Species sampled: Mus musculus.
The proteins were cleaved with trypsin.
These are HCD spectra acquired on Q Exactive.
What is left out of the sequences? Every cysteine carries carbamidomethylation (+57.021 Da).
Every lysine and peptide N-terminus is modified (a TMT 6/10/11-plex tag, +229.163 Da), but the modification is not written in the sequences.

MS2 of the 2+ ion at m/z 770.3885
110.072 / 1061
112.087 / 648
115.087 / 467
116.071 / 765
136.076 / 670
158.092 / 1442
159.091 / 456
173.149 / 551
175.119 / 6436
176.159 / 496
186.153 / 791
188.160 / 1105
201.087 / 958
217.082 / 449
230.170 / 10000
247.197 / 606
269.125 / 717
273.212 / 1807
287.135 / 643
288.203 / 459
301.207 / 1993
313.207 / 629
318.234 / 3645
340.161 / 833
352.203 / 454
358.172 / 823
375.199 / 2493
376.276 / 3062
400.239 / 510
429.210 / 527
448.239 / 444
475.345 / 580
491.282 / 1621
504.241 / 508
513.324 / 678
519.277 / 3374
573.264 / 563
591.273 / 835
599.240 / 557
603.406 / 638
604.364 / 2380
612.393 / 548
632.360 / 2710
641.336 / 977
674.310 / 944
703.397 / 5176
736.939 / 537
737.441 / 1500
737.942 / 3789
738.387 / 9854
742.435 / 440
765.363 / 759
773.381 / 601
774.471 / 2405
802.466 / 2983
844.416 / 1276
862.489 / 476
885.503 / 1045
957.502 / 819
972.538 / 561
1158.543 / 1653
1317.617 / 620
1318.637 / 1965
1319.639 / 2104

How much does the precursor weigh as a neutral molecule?
1538.762 Da, which is the difference m/z − 1.00728 multiplied by 2.

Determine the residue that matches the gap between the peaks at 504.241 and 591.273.
The observed gap, 87.032, agrees with the residue mass of serine (S), 87.032.

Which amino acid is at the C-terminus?
R = arginine.

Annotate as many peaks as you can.
m/z 230.170: tag ion
m/z 738.387: precursor-CH4SO++
m/z 175.119: y1
m/z 703.397: b4
m/z 519.277: b2
m/z 802.466: b5
m/z 632.360: b3
m/z 375.199: y3
m/z 774.471: a5
m/z 604.364: a3
m/z 301.207: b1
m/z 273.212: a1
m/z 491.282: a2
m/z 158.092: y1-NH3
m/z 844.416: y8-CH4SO
m/z 885.503: b6-CH4SO
m/z 674.310: y6-CH4SO
m/z 591.273: y5
m/z 358.172: y3-NH3
m/z 957.502: y9-CH4SO
m/z 112.087: immonium R-NH3
m/z 287.135: y2-NH3
m/z 773.381: y7-CH4SO
m/z 573.264: y5-H2O
m/z 972.538: b7-CH4SO
m/z 504.241: y4
m/z 159.091: immonium W

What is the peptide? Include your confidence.
AW(+31.99)IAVM(+15.99)SEAER (confidence 0.90)

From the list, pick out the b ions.
b1, b2, b3, b4 and b5.

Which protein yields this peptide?
Protein kinase C and casein kinase substrate in neurons protein 2 (Pacsin2, Q9WVE8), residues 82 to 92.

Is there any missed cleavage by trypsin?
None present.

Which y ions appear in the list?
y1, y3, y4 and y5.